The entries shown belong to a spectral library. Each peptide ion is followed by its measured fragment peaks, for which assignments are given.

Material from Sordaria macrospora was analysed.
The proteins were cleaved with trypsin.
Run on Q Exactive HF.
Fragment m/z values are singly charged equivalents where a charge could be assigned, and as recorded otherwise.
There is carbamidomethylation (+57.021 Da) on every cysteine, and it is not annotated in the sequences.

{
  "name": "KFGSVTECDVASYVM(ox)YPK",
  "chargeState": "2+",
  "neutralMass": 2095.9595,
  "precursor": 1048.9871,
  "mass": [2096.969, 2078.946, 2032.971, 2014.965, 1904.863, 1853.810, 1822.800, 1821.822, 1789.818, 1761.817, 1757.807, 1690.739, 1677.749, 1626.747, 1613.756, 1578.680, 1543.710, 1525.687, 1514.687, 1477.636, 1444.644, 1426.633, 1413.634, 1348.596, 1284.594, 1281.582, 1263.569, 1194.548, 1188.555, 1176.528, 1124.538, 1123.517, 1073.535, 1025.431, 1024.442, 1017.982, 1009.540, 1006.425, 974.467, 910.466, 903.428, 839.435, 816.400, 749.386, 653.334, 620.343, 602.330, 589.338, 554.264, 519.294, 501.281, 491.301, 490.266, 410.173, 407.229, 402.214, 373.187, 333.193, 292.130, 276.171, 244.166, 231.149, 226.155, 147.113],
  "rel_int": [100, 15, 83, 9, 2, 6, 2, 3, 4, 2, 6, 3, 3, 6, 2, 16, 11, 2, 14, 7, 7, 8, 5, 9, 7, 7, 7, 7, 5, 2, 5, 5, 7, 3, 7, 3, 4, 3, 9, 6, 7, 3, 5, 7, 6, 3, 2, 3, 13, 9, 6, 5, 7, 2, 17, 2, 2, 3, 2, 4, 42, 2, 8, 6],
  "assignment": ["parent", "", "", "", "", "b16", "", "y16", "b16-CH4SO", "", "y16-CH4SO", "b15", "y14", "b15-CH4SO", "y14-CH4SO", "y13", "b14", "b14-H2O", "y13-CH4SO", "y12", "b13", "b13-H2O", "y12-CH4SO", "y11", "y11-CH4SO", "b12", "b12-H2O", "b11", "y10", "b11-H2O", "", "b10", "y9", "", "b9", "", "y9-CH4SO", "b9-H2O", "y8", "y8-CH4SO", "y7", "y7-CH4SO", "y6", "b7", "y5", "b6", "b6-H2O", "y5-CH4SO", "y4", "b5", "b5-H2O", "a5", "y4-CH4SO", "internal-YVM(ox)", "y3", "b4-H2O", "", "b3", "internal-FGS", "b2", "y2", "", "y2-H2O", "y1"]
}
Probability correct: 99%

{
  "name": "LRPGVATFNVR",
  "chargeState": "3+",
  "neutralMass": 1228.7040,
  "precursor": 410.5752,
  "mass": [1211.703, 707.380, 695.418, 689.374, 688.406, 677.412, 646.330, 636.348, 618.346, 617.363, 607.284, 594.374, 571.376, 566.380, 557.338, 535.300, 523.336, 495.342, 436.196, 424.267, 398.745, 388.231, 381.151, 371.205, 348.214, 347.204, 345.190, 310.114, 297.691, 281.161, 274.187, 270.193, 262.118, 253.167, 249.160, 248.175, 231.113, 229.101, 226.155, 221.129, 186.124, 186.090, 185.165, 183.149, 175.119, 175.090, 173.092, 172.108, 159.092, 158.093, 155.082, 147.113, 145.097, 136.076, 130.086, 129.103, 127.087, 122.097, 120.081, 115.087, 112.087, 110.072, 104.053, 86.097],
  "rel_int": [16, 23, 10, 28, 8, 6, 9, 64, 4, 9, 6, 47, 4, 29, 21, 92, 82, 66, 7, 60, 14, 100, 4, 20, 8, 4, 10, 8, 13, 9, 21, 27, 10, 51, 9, 46, 8, 10, 11, 28, 9, 4, 12, 7, 58, 7, 7, 4, 4, 8, 16, 22, 4, 56, 12, 20, 10, 9, 73, 4, 7, 14, 11, 55],
  "assignment": ["", "y6", "b7", "y6-H2O", "", "b7-H2O", "", "y5", "", "", "", "b6", "", "a6", "", "y4", "b5", "a5", "", "b4", "", "y3", "", "y3-NH3", "b7²⁺", "", "y6-H2O²⁺", "", "b6²⁺", "", "y2", "b2", "internal-FN", "b2-NH3", "", "", "", "", "", "", "", "", "", "", "y1", "", "internal-AT", "", "", "y1-NH3", "internal-PG", "", "internal-AT-CO", "", "", "", "b2-NH3²⁺", "", "F immonium", "", "R-NH3 immonium", "", "", "L/I immonium"]
}
Probability correct: 99%

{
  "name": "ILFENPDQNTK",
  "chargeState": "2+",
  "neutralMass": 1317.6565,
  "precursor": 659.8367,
  "mass": [1205.567, 1092.497, 1090.525, 1025.521, 988.499, 977.448, 945.430, 927.402, 909.382, 876.406, 859.458, 832.382, 816.389, 772.441, 749.392, 717.356, 702.344, 685.320, 681.322, 595.358, 588.314, 582.251, 568.337, 540.291, 490.264, 473.236, 458.273, 391.164, 374.245, 372.156, 371.119, 362.204, 338.182, 331.127, 312.156, 301.130, 288.203, 277.119, 276.102, 271.178, 265.119, 261.161, 249.124, 247.109, 246.120, 244.094, 233.166, 227.176, 213.087, 201.124, 199.181, 183.113, 175.119, 173.128, 170.092, 158.093, 147.113, 136.076, 130.087, 129.103, 120.081, 110.072, 102.056, 101.072],
  "rel_int": [2, 11, 2, 2, 3, 3, 6, 4, 2, 2, 5, 6, 10, 2, 2, 2, 19, 2, 2, 100, 3, 2, 3, 2, 3, 2, 2, 3, 2, 2, 2, 2, 9, 2, 2, 2, 3, 7, 3, 2, 4, 2, 4, 2, 2, 3, 3, 14, 2, 2, 19, 2, 13, 2, 2, 2, 3, 6, 2, 4, 10, 2, 2, 2],
  "assignment": ["", "y9", "", "", "", "", "y8", "", "", "", "", "", "y7", "", "", "", "y6", "y6-NH3", "", "", "", "", "", "", "y4", "y4-NH3", "", "internal-FEN", "b3", "", "", "y3", "", "", "", "", "", "", "", "", "", "", "", "", "", "", "", "b2", "", "", "a2", "", "", "", "", "", "y1", "", "y1-NH3", "y1-H2O", "F immonium", "", "E immonium", "Q immonium"]
}
Probability correct: 99%

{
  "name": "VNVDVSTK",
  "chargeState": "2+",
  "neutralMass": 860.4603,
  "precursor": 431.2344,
  "mass": [860.550, 796.517, 762.400, 745.367, 742.390, 691.383, 660.333, 648.357, 604.349, 601.308, 573.350, 572.349, 549.288, 530.258, 510.303, 488.279, 458.309, 444.319, 441.283, 434.262, 424.249, 401.286, 361.026, 359.174, 359.029, 347.138, 345.251, 344.977, 343.016, 335.194, 327.240, 297.193, 290.167, 288.204, 281.653, 268.163, 267.656, 260.107, 248.160, 248.071, 246.181, 232.112, 228.170, 214.119, 199.145, 197.092, 186.124, 183.150, 175.119, 175.090, 171.150, 169.097, 167.055, 159.113, 147.113, 143.118, 136.076, 133.043, 130.087, 129.103, 127.087, 116.017, 110.072, 105.066],
  "rel_int": [57, 12, 32, 18, 19, 22, 14, 34, 52, 9, 21, 17, 30, 10, 16, 14, 28, 33, 12, 25, 20, 12, 100, 29, 28, 13, 41, 12, 12, 18, 21, 15, 10, 60, 12, 9, 9, 29, 11, 9, 48, 12, 18, 49, 21, 12, 9, 24, 39, 12, 18, 12, 10, 10, 87, 18, 11, 48, 54, 96, 20, 33, 26, 10],
  "assignment": ["", "", "y7", "y7-NH3", "", "", "", "y6", "", "", "", "", "y5", "", "", "", "", "", "", "y4", "", "", "", "", "", "", "", "", "", "y3", "", "", "", "", "", "", "", "", "y2", "", "", "", "", "b2", "", "b2-NH3", "a2", "", "", "", "", "", "", "", "y1", "", "", "", "y1-NH3", "y1-H2O", "", "", "", ""]
}
Probability correct: 99%

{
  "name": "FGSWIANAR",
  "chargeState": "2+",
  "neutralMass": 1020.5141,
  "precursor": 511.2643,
  "mass": [1654.821, 1539.793, 1023.564, 953.547, 922.525, 874.453, 819.415, 817.433, 752.416, 735.390, 731.394, 730.404, 638.375, 549.293, 544.322, 539.307, 522.281, 460.201, 450.217, 431.237, 411.248, 360.199, 357.191, 313.130, 292.130, 274.188, 274.120, 272.174, 254.149, 246.125, 244.130, 232.142, 229.121, 226.118, 205.098, 201.124, 187.088, 185.129, 183.150, 183.114, 177.103, 175.120, 173.129, 159.092, 159.077, 158.093, 157.134, 147.113, 136.076, 133.061, 132.082, 131.082, 130.066, 129.103, 120.081, 110.072, 102.056, 101.072, 87.056, 86.097, 84.082, 84.045, 74.061, 72.082],
  "rel_int": [4, 2, 2, 4, 4, 10, 2, 9, 9, 2, 3, 9, 6, 2, 33, 15, 3, 2, 3, 32, 11, 6, 3, 3, 5, 5, 7, 3, 3, 8, 3, 2, 3, 4, 13, 7, 2, 11, 2, 3, 6, 16, 28, 15, 4, 2, 18, 2, 6, 3, 3, 3, 3, 14, 34, 6, 3, 3, 5, 100, 6, 3, 2, 11],
  "assignment": ["", "", "", "", "", "y8", "", "y7", "", "", "", "y6", "", "", "y5", "", "", "b4-H2O", "", "y4", "", "y3", "y6-NH3²⁺", "", "b3", "", "b3-H2O", "", "", "", "", "", "", "", "b2", "", "b2-H2O", "internal-IA", "", "", "a2", "y1", "", "W immonium", "", "y1-NH3", "internal-IA-CO", "", "", "", "", "", "", "", "F immonium", "", "", "", "N immonium", "L/I immonium", "", "", "", ""]
}
Probability correct: 99%

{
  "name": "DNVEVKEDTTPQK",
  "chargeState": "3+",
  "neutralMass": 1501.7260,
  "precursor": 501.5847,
  "mass": [1156.586, 1045.554, 946.485, 929.461, 818.395, 800.375, 790.329, 784.371, 783.372, 689.354, 673.341, 672.339, 637.833, 637.345, 587.799, 585.289, 576.287, 574.323, 532.255, 531.763, 512.260, 496.232, 473.271, 441.161, 440.263, 413.164, 386.202, 372.224, 337.186, 312.119, 284.125, 266.114, 258.147, 244.166, 244.130, 244.093, 240.134, 230.078, 229.119, 228.172, 226.119, 220.635, 213.051, 212.067, 202.082, 201.124, 199.181, 199.108, 195.041, 185.165, 185.056, 183.113, 175.120, 170.056, 155.082, 147.113, 143.045, 141.102, 136.076, 130.087, 129.103, 120.081, 115.087, 110.072],
  "rel_int": [44, 36, 50, 11, 43, 8, 9, 14, 6, 27, 13, 10, 9, 13, 6, 7, 8, 12, 7, 13, 14, 10, 10, 8, 22, 14, 9, 80, 7, 9, 40, 16, 18, 7, 8, 7, 10, 76, 22, 8, 27, 6, 17, 16, 17, 25, 22, 6, 11, 8, 27, 8, 23, 7, 10, 23, 9, 7, 7, 21, 100, 16, 8, 7],
  "assignment": ["y10-H2O", "y9", "y8", "y8-NH3", "y7", "y7-H2O", "", "", "", "y6", "", "", "", "y11²⁺", "y10²⁺", "", "", "y5", "", "", "", "", "y4", "b4-NH3", "", "", "", "y3", "", "b3-NH3", "", "", "y2-NH3", "", "", "", "", "b2", "internal-VE", "internal-VK", "internal-PQ", "", "b2-NH3", "b2-H2O", "a2", "internal-VE-CO", "", "internal-TP", "", "", "", "", "", "", "", "y1", "", "", "", "y1-NH3", "y1-H2O", "", "", ""]
}
Probability correct: 99%